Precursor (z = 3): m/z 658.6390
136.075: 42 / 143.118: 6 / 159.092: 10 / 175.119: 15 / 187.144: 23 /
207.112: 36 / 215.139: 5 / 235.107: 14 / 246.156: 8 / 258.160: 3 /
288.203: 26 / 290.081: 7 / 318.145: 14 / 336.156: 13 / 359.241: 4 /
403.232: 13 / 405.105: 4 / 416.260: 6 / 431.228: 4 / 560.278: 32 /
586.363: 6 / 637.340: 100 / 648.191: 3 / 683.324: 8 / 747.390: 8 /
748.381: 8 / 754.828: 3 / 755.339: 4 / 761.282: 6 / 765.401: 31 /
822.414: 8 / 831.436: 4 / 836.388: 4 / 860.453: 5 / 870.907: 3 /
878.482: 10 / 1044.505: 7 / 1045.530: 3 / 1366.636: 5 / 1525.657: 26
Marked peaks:
- 175.119: y1 +R
- 288.203: y2 +L
- 403.232: y3 +D
- 637.340: y5 +PH
- 765.401: y6 +Q
- 878.482: y7 +I
- 683.324: y11^2+
- 1525.657: y12 +C[+57.0215]
- 235.107: b2 +AY
- 336.156: b3 +T
- 747.390: y6-18
- 748.381: y6-17
- 754.828: y12-17^2+
- 318.145: b3-18
- 431.228: b4-18
- 207.112: a2
- 187.144: int TL-28
- 215.139: int TL
- 290.081: int C[+57.0215]E
- 405.105: int C[+57.0215]ED
- 136.075: Y immonium
ID: AYTLC[+57.0215]EDDQIQPHDLR [very strong, 99%]
PTMs: carbamidomethylation on C5; Chemical formula: C83H128N24O30S; Share of listed intensity explained: 76%; Backbone bonds with an ion: 10 of 15; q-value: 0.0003; Measured neutral mass: 1972.895 Da

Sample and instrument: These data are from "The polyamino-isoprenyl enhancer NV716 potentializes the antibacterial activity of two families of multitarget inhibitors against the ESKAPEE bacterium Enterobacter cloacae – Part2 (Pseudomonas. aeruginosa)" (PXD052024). The sample under study is from Pseudomonas aeruginosa BWHPSA046. The sample: strain: PAO1; material: total cell lysate; extract: streptavidin enrichment of desthiobiotin-clicked proteins. For digestion, trypsin was used. Measured on Q Exactive Plus. The software merged each recognised isotope cluster into one peak at charge 1.